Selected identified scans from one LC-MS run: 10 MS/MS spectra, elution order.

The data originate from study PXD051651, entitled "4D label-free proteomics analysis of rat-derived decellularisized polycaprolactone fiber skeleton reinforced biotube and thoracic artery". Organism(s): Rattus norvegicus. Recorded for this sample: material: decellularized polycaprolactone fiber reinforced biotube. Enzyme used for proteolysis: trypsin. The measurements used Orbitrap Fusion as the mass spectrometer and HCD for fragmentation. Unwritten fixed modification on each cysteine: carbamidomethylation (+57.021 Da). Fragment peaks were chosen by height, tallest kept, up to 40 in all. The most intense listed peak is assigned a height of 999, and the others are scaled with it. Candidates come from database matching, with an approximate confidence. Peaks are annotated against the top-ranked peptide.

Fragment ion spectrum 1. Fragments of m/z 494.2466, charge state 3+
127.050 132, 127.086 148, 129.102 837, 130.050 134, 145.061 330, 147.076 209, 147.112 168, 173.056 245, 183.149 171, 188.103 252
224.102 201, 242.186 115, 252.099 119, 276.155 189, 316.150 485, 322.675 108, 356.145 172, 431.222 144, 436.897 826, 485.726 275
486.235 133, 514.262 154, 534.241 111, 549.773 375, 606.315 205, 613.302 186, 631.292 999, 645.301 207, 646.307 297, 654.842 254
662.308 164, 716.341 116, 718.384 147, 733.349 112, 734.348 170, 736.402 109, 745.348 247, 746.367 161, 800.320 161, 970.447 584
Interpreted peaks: y1-H2O+ = 129.102 | a2+ = 145.061 | y1+ = 147.112 | b2+ = 173.056 | int. LK = 242.186 | b3-H2O+ = 252.099 | y2+ = 276.155 | y5++ = 316.150 | int. PEE = 356.145 | y11+++ = 436.897 | y8++ = 485.726 | y4+ = 534.241 | y9++ = 549.773 | y10++ = 606.315 | y5+ = 631.292 | y11++ = 654.842 | b7-H2O+ = 718.384 | b7+ = 736.402 | y8+ = 970.447
Rank 1: DGPLKPQNPEEEK
How sure: 99%
Next best: none
Precursor error: -1.7 ppm

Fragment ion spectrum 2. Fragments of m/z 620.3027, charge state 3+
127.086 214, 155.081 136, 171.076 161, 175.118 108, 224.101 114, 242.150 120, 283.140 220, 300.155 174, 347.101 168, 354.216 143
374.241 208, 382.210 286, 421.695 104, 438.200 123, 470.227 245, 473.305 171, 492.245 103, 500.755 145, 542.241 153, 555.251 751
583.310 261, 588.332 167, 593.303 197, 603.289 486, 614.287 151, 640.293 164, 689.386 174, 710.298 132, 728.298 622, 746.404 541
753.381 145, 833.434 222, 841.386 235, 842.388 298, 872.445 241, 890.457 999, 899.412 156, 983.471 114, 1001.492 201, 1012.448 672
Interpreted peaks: a2+ = 127.086 | b2+ = 155.081 | int. LQ = 242.150 | b3+ = 283.140 | int. GEL = 300.155 | int. CGE = 347.101 | a4+ = 354.216 | y3+ = 374.241 | b4+ = 382.210 | y4+ = 473.305 | y10-H2O++ = 500.755 | b5+ = 542.241 | y5+ = 588.332 | y6+ = 689.386 | b7-H2O+ = 710.298 | b7+ = 728.298 | y7+ = 746.404 | y8+ = 833.434 | b8+ = 841.386 | y9-H2O+ = 872.445 | y9+ = 890.457 | y10-NH3+ = 1001.492
Rank 1: GPQVCGELQGSGTDVNLK
How sure: 99%
Next best: none
Precursor error: -1.5 ppm

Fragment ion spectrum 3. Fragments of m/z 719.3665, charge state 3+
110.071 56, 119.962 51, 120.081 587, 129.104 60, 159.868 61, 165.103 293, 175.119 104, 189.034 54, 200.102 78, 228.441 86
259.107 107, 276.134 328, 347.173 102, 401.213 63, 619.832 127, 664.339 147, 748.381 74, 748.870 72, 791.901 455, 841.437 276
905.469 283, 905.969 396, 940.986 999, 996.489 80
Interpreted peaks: imm. F = 120.081 | y1+ = 175.119 | int. QA = 200.102 | b2-NH3+ = 259.107 | b2+ = 276.134 | b3+ = 347.173 | y10++ = 619.832 | y12++ = 748.381 | b13++ = 748.870 | y13++ = 791.901 | y14++ = 841.437 | y15++ = 905.469 | y15++ iso1 = 905.969 | y16++ = 940.986 | y17-NH3++ = 996.489
Rank 1: FQAQVSQEPVRPEGELWR
How sure: 90%
Next best: none
Precursor error: -1.6 ppm

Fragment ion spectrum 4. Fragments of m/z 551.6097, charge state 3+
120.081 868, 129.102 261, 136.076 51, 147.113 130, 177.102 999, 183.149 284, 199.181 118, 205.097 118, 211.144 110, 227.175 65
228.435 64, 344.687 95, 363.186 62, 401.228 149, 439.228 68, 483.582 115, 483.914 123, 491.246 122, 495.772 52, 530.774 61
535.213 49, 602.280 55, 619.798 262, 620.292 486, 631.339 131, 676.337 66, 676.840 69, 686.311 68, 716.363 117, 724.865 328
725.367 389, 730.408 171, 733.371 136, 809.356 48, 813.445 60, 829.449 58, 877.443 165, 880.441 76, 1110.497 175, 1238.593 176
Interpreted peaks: imm. F = 120.081 | y1-H2O+ = 129.102 | y1+ = 147.113 | a2+ = 177.102 | int. PI-CO = 183.149 | b2+ = 205.097 | int. PI = 211.144 | y3+ = 363.186 | y12+++ = 483.582 | y12+++ iso1 = 483.914 | y4+ = 491.246 | y5-H2O+ = 602.280 | y10++ = 619.798 | y5+ = 620.292 | y11++ = 676.337 | y11++ iso1 = 676.840 | y12-NH3++ = 716.363 | y12++ = 724.865 | y12++ iso1 = 725.367 | y6+ = 733.371 | y7+ = 880.441 | y9+ = 1110.497 | y10+ = 1238.593
Rank 1: GFPIKDDFLEQSEK
How sure: 99%
Next best: none
Precursor error: -1.3 ppm

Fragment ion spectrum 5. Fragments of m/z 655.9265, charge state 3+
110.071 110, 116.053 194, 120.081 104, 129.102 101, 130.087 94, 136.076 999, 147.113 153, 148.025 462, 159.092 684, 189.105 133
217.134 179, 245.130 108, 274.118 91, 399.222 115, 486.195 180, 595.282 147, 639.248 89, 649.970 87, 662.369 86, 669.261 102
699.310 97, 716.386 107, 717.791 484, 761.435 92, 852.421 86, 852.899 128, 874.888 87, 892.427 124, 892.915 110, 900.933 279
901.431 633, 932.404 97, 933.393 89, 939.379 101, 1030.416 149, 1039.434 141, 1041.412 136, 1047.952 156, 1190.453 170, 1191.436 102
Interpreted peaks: imm. H = 110.071 | imm. F = 120.081 | y1-H2O+ = 129.102 | y1-NH3+ = 130.087 | y1+ = 147.113 | imm. W = 159.092 | y10++ = 669.261 | y5+ = 699.310 | y11++ = 717.791 | y8+ = 1030.416 | y9+ = 1190.453
Rank 1: ETDWPFCSDEDWNHK
How sure: 90%
Next best: none
Precursor error: -3.0 ppm

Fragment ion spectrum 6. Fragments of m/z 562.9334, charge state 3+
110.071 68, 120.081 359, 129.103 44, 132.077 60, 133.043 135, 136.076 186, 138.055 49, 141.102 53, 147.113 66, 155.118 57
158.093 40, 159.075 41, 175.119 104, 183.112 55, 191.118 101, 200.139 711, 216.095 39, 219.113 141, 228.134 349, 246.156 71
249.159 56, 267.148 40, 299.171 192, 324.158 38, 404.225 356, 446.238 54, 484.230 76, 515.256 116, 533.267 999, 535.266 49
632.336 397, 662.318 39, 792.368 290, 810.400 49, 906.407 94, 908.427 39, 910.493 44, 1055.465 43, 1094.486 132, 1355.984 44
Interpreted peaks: imm. F = 120.081 | imm. C(cam) = 133.043 | y1-NH3+ = 158.093 | int. GT = 159.075 | y1+ = 175.119 | int. AF-CO = 191.118 | a2+ = 200.139 | int. AF = 219.113 | b2+ = 228.134 | y2+ = 246.156 | b3+ = 299.171 | y4+ = 404.225 | b4+ = 446.238 | y5-H2O+ = 515.256 | y5+ = 533.267 | y6+ = 632.336 | y7+ = 792.368 | y8+ = 906.407 | b9+ = 1055.465 | y10+ = 1094.486
Rank 1: NIAFFSTNCVEGTAR
How sure: 99%
Next best: none
Precursor error: -2.8 ppm

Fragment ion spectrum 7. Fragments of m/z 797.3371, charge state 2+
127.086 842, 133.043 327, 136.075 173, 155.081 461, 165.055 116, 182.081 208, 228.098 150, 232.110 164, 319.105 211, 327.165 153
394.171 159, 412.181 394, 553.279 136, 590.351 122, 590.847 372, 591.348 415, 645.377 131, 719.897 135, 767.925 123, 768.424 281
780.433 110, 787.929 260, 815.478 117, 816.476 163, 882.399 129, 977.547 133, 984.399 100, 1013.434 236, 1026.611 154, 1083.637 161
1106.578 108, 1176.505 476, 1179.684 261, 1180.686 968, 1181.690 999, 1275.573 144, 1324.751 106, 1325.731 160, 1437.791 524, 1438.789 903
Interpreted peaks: imm. C(cam) = 133.043 | imm. Y = 136.075 | b3+ = 319.105 | y4+ = 553.279 | y7+ = 882.399 | y8+ = 1013.434 | y9+ = 1176.505 | y10+ = 1275.573
Rank 1: SACVYMDVDGYWK
How sure: 90%
Next best: none
Precursor error: -2.7 ppm

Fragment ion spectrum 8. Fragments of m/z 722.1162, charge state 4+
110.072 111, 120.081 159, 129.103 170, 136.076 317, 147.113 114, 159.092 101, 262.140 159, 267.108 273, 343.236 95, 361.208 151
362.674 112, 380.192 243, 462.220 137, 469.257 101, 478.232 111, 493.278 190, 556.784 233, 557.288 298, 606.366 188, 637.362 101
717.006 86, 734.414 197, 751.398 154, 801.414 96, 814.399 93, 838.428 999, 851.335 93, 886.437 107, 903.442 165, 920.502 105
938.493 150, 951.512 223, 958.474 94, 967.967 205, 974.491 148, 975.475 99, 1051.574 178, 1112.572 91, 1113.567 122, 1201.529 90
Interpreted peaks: imm. H = 110.072 | y1-H2O+ = 129.103 | imm. Y = 136.076 | y1+ = 147.113 | imm. W = 159.092 | y2+ = 262.140 | b2+ = 267.108 | y3+ = 361.208 | b3+ = 380.192 | int. ISNY = 478.232 | b4+ = 493.278 | b5+ = 606.366 | y5+ = 637.362 | b6+ = 734.414 | y6+ = 751.398 | y7+ = 838.428 | b16++ = 903.442 | b7+ = 920.502 | y8+ = 951.512 | b17++ = 967.967
Rank 1: EHIIIQWTKPESDGGNEISNYLVDK
How sure: 98%
Next best: none
Precursor error: +3.9 ppm

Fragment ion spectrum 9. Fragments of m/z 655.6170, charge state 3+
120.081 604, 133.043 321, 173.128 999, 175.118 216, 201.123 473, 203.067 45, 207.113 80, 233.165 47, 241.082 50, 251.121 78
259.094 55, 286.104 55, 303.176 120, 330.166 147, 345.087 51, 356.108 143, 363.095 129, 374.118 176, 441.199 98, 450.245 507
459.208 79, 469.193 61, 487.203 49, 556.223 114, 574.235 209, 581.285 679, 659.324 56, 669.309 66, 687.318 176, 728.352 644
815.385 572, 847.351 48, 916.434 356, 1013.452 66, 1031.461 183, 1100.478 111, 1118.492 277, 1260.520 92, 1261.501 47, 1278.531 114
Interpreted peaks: imm. F = 120.081 | imm. C(cam) = 133.043 | a2+ = 173.128 | y1+ = 175.118 | b2+ = 201.123 | int. SD = 203.067 | int. EE-H2O = 241.082 | int. EE = 259.094 | y2+ = 303.176 | b3+ = 330.166 | int. CSD-H2O = 345.087 | int. EED-H2O = 356.108 | int. CSD = 363.095 | int. EED = 374.118 | b4-H2O+ = 441.199 | y3+ = 450.245 | b4+ = 459.208 | int. LEED = 487.203 | b5-H2O+ = 556.223 | b5+ = 574.235 | y4+ = 581.285 | a6+ = 659.324 | b6-H2O+ = 669.309 | b6+ = 687.318 | y5+ = 728.352 | y6+ = 815.385 | b7+ = 847.351 | y7+ = 916.434 | y8-H2O+ = 1013.452 | y8+ = 1031.461 | y9-H2O+ = 1100.478 | y9+ = 1118.492 | y10-H2O+ = 1260.520 | y10-NH3+ = 1261.501 | y10+ = 1278.531
Rank 1: SLEEDICSDTSFMFQR
How sure: 99%
Next best: none
Precursor error: -0.0 ppm

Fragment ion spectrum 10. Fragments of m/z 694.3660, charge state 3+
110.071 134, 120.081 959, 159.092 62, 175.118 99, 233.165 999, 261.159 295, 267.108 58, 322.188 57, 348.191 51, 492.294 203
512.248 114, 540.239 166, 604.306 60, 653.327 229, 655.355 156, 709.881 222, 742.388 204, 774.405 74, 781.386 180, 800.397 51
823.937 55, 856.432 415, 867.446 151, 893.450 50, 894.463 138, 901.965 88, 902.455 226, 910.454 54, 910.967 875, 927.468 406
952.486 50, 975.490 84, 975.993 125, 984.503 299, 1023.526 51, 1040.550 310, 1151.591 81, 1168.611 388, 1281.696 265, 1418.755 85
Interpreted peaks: imm. H = 110.071 | imm. F = 120.081 | y1+ = 175.118 | a2+ = 233.165 | b2+ = 261.159 | int. EH = 267.108 | y2+ = 322.188 | b3+ = 348.191 | y4+ = 492.294 | y5+ = 655.355 | y12++ = 709.881 | y6+ = 742.388 | y13++ = 774.405 | b7+ = 800.397 | y14++ = 823.937 | y7+ = 856.432 | y15++ = 867.446 | y16-H2O++ = 901.965 | y16-NH3++ = 902.455 | y16++ = 910.967 | y8+ = 927.468 | y17-H2O++ = 975.490 | y17-NH3++ = 975.993 | y17++ = 984.503 | b9-H2O+ = 1023.526 | y9+ = 1040.550 | y10-NH3+ = 1151.591 | y10+ = 1168.611 | y11+ = 1281.696 | y12+ = 1418.755
Rank 1: LFSSVEHLQLANSYGLFR
How sure: 99%
Next best: none
Precursor error: +1.0 ppm